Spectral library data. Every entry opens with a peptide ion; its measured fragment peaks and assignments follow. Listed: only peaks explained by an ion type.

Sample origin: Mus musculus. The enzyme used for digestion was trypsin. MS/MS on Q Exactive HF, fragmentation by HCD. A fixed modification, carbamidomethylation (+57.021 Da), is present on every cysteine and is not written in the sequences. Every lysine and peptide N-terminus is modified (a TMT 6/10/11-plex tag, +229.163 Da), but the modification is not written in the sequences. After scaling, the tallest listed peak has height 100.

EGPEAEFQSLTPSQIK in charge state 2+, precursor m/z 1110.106
120.08 10 immonium F
155.08 3 GP internal
199.11 2 TP internal
201.09 3 EA internal
227.10 7 PE internal
230.17 100 whole tag
276.13 3 FQ internal
284.12 6 GPE internal
295.14 4 PSQ-H2O internal
298.14 4 PEA internal
313.15 10 PSQ internal
331.22 18 a1
355.16 3 GPEA internal
359.21 45 b1
376.28 63 y1
414.20 2 TPSQ internal
416.23 26 b2
427.18 4 PEAE internal
489.36 27 y2
513.29 3 b3
600.39 4 y3-NH3
614.33 14 a4
617.42 7 y3
642.33 38 b4
685.37 9 a5
713.37 20 b5
801.50 50 y5
814.41 14 a6
842.41 38 b6
902.55 12 y6
989.48 12 b7
990.48 13 b7 iso1
1015.64 7 y7
1089.54 4 a8
1117.54 12 b8
1118.54 15 b8 iso1
1186.56 3 b9-H2O
1204.57 13 b9
1418.70 4 b11
Reliability: high

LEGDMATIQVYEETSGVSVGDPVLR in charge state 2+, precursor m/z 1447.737
136.08 2 immonium Y
158.09 3 y1-NH3
169.13 8 PV-CO internal
175.12 21 y1
197.13 10 PV internal
230.17 29 whole tag
242.15 1 IQ internal
271.18 7 y2-NH3
288.20 3 y2
293.11 1 YE internal
310.21 4 PVL internal
315.26 8 a1
343.20 1 TIQ internal
343.25 10 b1
370.24 1 y3-NH3
444.30 3 a2
466.31 2 y4-H2O
467.30 9 y4-NH3
472.30 10 b2
484.32 100 y4
529.32 2 b3
582.32 1 y5-NH3
644.35 35 b4
747.39 2 a5
755.44 1 y7
775.39 11 b5
818.43 3 a6
842.47 1 y8
846.42 11 b6
919.48 3 a7
929.46 6 b7-H2O
947.47 9 b7
998.56 1 y10
1032.56 1 a8
1042.54 3 b8-H2O
1060.55 4 b8
1160.62 1 a9
1186.64 1 y12
1188.61 5 b9
1189.62 6 b9 iso1
1287.68 2 b10
1315.68 1 y13
1607.79 1 y15
1608.79 2 y15 iso1
Reliability: high

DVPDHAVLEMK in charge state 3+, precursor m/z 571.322
143.12 1 AV-CO internal
171.11 1 AV internal
209.10 3 HA internal
213.09 1 PD internal
230.17 38 whole tag
345.20 15 b1
350.15 4 PDH internal
376.28 22 y1
388.20 2 b5-H2O++
397.21 21 b5++
416.27 6 a2
432.72 6 b6++
444.27 25 b2
507.32 16 y2
541.32 3 b3
618.35 3 y3-H2O
636.36 15 y3
656.35 100 b4
749.44 13 y4
848.51 5 y5
849.52 6 y5 iso1
919.55 2 y6
Reliability: high

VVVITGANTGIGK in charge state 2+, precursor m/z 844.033
230.17 100 whole tag
301.24 22 a1
329.24 49 b1
376.28 21 y1
400.31 5 a2
428.31 51 b2
433.30 32 y2
527.38 45 b3
603.40 11 y4
640.46 11 b4
704.45 5 y5
1047.60 3 y9
1048.60 4 y9 iso1
Reliability: high